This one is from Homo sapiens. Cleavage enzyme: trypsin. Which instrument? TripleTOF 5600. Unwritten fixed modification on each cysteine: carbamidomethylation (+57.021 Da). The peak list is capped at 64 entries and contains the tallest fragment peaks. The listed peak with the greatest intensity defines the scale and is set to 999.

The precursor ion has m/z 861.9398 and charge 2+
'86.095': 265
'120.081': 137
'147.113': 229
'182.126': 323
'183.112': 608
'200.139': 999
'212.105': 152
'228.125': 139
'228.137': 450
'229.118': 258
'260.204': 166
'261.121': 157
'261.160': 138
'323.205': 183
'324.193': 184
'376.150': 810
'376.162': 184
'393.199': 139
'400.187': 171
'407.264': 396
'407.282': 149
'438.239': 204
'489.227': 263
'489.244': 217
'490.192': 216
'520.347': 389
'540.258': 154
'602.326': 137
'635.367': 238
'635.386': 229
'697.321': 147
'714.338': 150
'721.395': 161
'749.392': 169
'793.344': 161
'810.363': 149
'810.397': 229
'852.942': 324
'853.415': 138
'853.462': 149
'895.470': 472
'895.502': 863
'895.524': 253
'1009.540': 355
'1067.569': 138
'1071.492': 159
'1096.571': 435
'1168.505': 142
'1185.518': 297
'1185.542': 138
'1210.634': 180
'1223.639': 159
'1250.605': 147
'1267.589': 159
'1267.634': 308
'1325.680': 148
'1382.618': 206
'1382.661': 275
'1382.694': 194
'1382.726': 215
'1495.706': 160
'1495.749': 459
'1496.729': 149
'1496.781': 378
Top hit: QVLDGNSNPYDIFLK
Probability correct: 99%
Theoretical neutral mass: 1721.8625 Da
Precursor mass error: +1.5 ppm
Backbone bonds with an ion: 11 of 14
From protein: Discoidin domain-containing receptor 2 (DDR2, Q16832)
Protein positions: 139-153
Species: Homo sapiens
Observed mass: 1721.865 Da
Identified fragments: 86.095 [imm L/I]; 120.081 [imm F]; 147.113 [y1]; 200.139 [a2]; 212.105 [int NP]; 228.137 [b2]; 229.118 [int LD]; 261.160 [int IF]; 323.205 [b3-H2O]; 324.193 [b3-NH3]; 376.150 [int PYD]; 407.264 [y3]; 438.239 [b4-H2O]; 490.192 [int NPYD]; 520.347 [y4]; 635.367 [y5]; 697.321 [b7-NH3]; 714.338 [b7]; 749.392 [int PYDIFL]; 810.363 [b8-H2O]; 852.942 [prec-H2O 2+]; 853.415 [prec-NH3 2+]; 895.502 [y7]; 1009.540 [y8]; 1071.492 [b10-NH3]; 1096.571 [y9]; 1185.518 [b11-H2O]; 1210.634 [y10]; 1250.605 [y11-NH3]; 1267.634 [y11]; 1382.661 [y12]; 1495.749 [y13]